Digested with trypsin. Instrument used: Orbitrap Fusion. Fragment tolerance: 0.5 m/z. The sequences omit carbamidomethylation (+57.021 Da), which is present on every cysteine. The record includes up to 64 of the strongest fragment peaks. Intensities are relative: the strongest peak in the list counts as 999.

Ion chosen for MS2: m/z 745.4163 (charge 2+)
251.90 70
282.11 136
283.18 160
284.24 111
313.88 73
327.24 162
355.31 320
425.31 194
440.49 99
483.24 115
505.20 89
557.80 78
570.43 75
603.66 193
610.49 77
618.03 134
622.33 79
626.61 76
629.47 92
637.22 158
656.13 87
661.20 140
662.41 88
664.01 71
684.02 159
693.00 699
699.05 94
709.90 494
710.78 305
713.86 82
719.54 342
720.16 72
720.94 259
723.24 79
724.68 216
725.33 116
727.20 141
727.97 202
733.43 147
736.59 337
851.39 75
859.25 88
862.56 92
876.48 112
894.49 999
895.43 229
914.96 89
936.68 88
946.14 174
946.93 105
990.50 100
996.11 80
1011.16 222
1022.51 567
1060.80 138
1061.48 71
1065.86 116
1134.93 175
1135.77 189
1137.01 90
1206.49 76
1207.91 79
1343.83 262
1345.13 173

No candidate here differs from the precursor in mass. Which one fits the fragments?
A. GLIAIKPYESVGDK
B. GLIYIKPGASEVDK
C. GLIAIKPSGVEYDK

Answer: C (GLIAIKPSGVEYDK). Counting the matched b and y ions gives 10 for A, 4 for B and 13 for C.

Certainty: high, 99%
Ion assignments:
m/z 894.49: y8
m/z 1022.51: y9
m/z 736.59: p-H2O++
m/z 355.31: b4
m/z 1343.83: b13
m/z 895.43: y8 isotope
m/z 425.31: y3
m/z 1135.77: y10
m/z 327.24: a4
m/z 1065.86: b11
m/z 876.48: y8-H2O
m/z 440.49: a5
m/z 936.68: b10
m/z 1206.49: y11